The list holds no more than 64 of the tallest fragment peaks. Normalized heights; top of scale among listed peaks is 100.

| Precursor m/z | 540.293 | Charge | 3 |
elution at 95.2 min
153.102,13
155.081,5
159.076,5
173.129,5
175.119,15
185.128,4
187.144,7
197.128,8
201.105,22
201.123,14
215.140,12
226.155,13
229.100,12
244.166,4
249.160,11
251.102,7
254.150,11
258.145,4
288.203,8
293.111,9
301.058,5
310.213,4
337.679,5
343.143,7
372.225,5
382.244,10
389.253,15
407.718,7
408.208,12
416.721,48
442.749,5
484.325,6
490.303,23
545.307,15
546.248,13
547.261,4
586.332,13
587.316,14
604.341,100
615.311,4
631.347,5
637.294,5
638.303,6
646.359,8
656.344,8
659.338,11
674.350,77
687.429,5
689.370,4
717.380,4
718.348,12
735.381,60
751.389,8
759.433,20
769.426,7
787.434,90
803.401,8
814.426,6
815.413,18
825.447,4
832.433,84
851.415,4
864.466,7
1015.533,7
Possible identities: {"KPGVYELPMNTTLR": "99%"}
Modified residues: none | Matched intensity: 81% | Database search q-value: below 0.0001 | From protein: NADH-quinone oxidoreductase subunit F (nuoF, O66841) | Observed mass: 1617.857 Da | Order not fixed by the main ion series: K1-P2, G3-V4
Annotated peaks: internal-PG 155.081, y1 175.119, internal-TL-28 187.144, internal-TL-18 197.128, internal-PM-28 201.105, internal-TL 215.140, b2 226.155, internal-PM 229.100, internal-PGV 254.150, y2 288.203, internal-YE 293.111, b6^2+ 337.679, internal-PMN 343.143, y3-17 372.225, b4 382.244, y3 389.253, y7-18^2+ 407.718, y7-17^2+ 408.208, y7^2+ 416.721, b8^2+ 442.749, y4 490.303, b5 545.307, y5-18 586.332, y5-17 587.316, y5 604.341, a6 646.359, b6-18 656.344, internal-PGVYEL 659.338, b6 674.350, y6-17 718.348, y6 735.381, b7-18 769.426, b7 787.434, y7-18 814.426, y7-17 815.413, y7 832.433, b9 1015.533

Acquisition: Source species: Aquifex aeolicus. The sample: strain: VF5; material: cells; medium: SME mineral medium with thiosulfate under H2/CO2; time: late exponential phase; extract: total protein extract (5% SDS), S-Trap digestion. Digest: trypsin. Acquired on Q Exactive with HCD.